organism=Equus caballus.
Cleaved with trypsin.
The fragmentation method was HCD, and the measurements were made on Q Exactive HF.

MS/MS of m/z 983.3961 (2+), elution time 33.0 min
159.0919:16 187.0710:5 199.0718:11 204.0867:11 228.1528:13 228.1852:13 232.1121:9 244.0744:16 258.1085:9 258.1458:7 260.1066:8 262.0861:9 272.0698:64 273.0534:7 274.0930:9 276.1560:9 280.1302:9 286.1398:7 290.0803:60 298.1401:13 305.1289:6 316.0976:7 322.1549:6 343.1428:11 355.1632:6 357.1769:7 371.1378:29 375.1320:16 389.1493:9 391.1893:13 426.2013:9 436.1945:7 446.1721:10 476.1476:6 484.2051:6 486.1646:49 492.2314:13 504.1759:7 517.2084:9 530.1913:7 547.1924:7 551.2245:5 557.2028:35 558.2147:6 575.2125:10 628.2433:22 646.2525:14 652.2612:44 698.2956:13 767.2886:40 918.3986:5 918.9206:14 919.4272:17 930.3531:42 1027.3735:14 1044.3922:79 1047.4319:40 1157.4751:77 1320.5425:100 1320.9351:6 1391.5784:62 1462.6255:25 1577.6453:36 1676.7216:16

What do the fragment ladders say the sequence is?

A neutral mass of 1964.778 Da follows from the precursor at m/z 983.3961 with charge 2+.

From the C-terminus, the y series, with water plus one proton (19.018) as its origin:
y2 276.1560: +257.1382 = a gap that could be E + K, or R + T
y4 492.2314: +216.0754 = a gap that could be D + T, or E + S
y5 652.2612: +160.0298 = C(+57.02)
y6 767.2886: +115.0274 = D
y7 930.3531: +163.0645 = Y
y8 1044.3922: +114.0391 = N
y9 1157.4751: +113.0829 = L/I
y10 1320.5425: +163.0674 = Y
y11 1391.5784: +71.0359 = A
y12 1462.6255: +71.0471 = A
y13 1577.6453: +115.0198 = D
y14 1676.7216: +99.0763 = V
MH+ minus the last y ion: 289.06 = a gap that could be C(+57.02) + E

Starting from a proton (1.007), the b series reads from the N-terminus:
b2 290.0803: +289.0730 = a gap that could be C(+57.02) + E
b3 389.1493: +99.0690 = V
b4 504.1759: +115.0266 = D
b5 575.2125: +71.0366 = A
b6 646.2525: +71.0400 = A

Together the steps give [289.0730 Da]VDAAYLNYDC(+57.02)[216.0754 Da][257.1382 Da], with each open stretch written as its mass. L is written for L/I.

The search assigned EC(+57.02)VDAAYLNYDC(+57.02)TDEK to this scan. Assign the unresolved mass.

289.0730: EC(+57.02), 289.073 by calculation
216.0754: TD, 216.075 by calculation
257.1382: EK, 257.138 by calculation
The whole peptide comes to 1964.777 Da, against 1964.778 measured.

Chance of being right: 99%
Fragment ions: internal DA at 187.0710, internal C(+57.02)V-CO at 232.1121, internal DAA at 258.1085, y2-H2O at 258.1458, internal C(+57.02)V at 260.1066, a2 at 262.0861, b2-H2O at 272.0698, y2 at 276.1560, internal VDA at 286.1398, b2 at 290.0803, internal VDAA at 357.1769, b3-H2O at 371.1378, internal C(+57.02)VD at 375.1320, b3 at 389.1493, internal C(+57.02)VDA at 446.1721, b4-H2O at 486.1646, y4 at 492.2314, b4 at 504.1759, b5-H2O at 557.2028, b5 at 575.2125, b6-H2O at 628.2433, b6 at 646.2525, y5 at 652.2612, y6 at 767.2886, y7 at 930.3531, y8-NH3 at 1027.3735, y8 at 1044.3922, y9 at 1157.4751, y10 at 1320.5425, y11 at 1391.5784, y12 at 1462.6255, y13 at 1577.6453, y14 at 1676.7216